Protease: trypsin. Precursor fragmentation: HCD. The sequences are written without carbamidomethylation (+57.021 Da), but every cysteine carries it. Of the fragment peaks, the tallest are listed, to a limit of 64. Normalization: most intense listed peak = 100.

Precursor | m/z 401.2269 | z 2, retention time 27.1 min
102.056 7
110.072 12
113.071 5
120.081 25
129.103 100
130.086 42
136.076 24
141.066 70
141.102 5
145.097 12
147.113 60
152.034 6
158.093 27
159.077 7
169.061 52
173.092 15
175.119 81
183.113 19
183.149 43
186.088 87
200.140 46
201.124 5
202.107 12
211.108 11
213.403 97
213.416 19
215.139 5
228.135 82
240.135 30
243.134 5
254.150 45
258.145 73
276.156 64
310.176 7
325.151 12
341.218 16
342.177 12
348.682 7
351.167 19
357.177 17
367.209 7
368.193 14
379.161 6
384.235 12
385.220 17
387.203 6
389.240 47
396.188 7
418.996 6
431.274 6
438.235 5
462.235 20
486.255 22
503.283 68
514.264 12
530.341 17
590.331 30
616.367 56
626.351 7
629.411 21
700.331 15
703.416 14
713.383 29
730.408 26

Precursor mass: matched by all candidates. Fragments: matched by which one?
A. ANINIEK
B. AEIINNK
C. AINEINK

Best fit: A
Matching the b and y ions to the spectrum gives 7 for A, 2 for B and 3 for C.

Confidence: very strong, 99%
Annotation: imm E (102.056), y1-H2O (129.103), y1-NH3 (130.086), y1 (147.113), a2 (158.093), b2-NH3 (169.061), b2 (186.088), y2-H2O (258.145), y2 (276.156), int INI (341.218), int NIN (342.177), int NIE (357.177), y3 (389.240), b4-NH3 (396.188), y4-NH3 (486.255), y4 (503.283), y5 (616.367), y6-NH3 (713.383), y6 (730.408)